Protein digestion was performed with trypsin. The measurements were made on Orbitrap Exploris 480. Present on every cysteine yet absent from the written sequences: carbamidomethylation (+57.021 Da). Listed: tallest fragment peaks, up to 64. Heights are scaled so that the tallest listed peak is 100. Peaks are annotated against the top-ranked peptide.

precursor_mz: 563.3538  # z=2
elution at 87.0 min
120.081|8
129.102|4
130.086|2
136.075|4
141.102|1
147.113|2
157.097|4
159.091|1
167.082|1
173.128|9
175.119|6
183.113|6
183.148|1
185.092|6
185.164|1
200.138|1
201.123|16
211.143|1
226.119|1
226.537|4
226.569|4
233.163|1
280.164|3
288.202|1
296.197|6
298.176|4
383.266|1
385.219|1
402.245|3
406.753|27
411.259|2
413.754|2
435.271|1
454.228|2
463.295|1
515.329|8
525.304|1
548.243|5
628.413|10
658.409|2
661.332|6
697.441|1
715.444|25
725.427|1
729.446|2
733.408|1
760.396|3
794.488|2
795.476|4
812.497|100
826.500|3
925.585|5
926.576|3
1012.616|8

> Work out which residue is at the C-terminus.
The residue is arginine (R).

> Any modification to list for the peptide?
No reportable modification.

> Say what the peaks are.
175.119  y1
288.202  y2
402.245  y3
515.329  y4
628.413  y5
715.444  y6
812.497  y7
406.753  y7++
925.585  y8
463.295  y8++
1012.616  y9
201.123  b2
411.259  b4
385.219  y3-NH3
697.441  y6-H2O
794.488  y7-H2O
795.476  y7-NH3
183.113  b2-H2O
296.197  b3-H2O
173.128  a2
383.266  a4
157.097  int. PS-CO
167.082  int. PS-H2O
183.148  int. IP-CO
185.092  int. PS
211.143  int. IP
280.164  int. SIP-H2O
298.176  int. SIP
525.304  int. PSLIN

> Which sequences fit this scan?
#1 ISIPSLINLR [99%]
Further peaks fit a co-eluting peptide: ERFDLVTPAGLDLLK, 3+, precursor 562.99. Ions: y1 147.113, b4 548.243, y6 658.409, b5 661.332, y7 729.446, b6 760.396, y8 826.500